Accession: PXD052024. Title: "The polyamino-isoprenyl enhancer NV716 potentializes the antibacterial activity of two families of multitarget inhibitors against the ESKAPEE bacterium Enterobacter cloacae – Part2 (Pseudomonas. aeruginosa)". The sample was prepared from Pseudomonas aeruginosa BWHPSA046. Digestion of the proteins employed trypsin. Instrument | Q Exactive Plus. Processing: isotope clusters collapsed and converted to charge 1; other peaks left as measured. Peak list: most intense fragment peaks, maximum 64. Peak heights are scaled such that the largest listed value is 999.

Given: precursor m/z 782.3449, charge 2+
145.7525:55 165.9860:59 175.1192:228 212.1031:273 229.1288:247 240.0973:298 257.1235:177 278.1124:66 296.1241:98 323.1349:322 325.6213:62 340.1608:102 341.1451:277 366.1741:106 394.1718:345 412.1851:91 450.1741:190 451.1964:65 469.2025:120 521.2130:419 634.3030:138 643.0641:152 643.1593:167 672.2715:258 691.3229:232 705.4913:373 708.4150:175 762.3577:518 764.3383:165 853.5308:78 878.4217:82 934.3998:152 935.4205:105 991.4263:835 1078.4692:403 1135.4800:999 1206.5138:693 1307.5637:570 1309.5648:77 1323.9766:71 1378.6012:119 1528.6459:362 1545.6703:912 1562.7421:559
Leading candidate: not identified
Precursor neutral mass: 1562.675 Da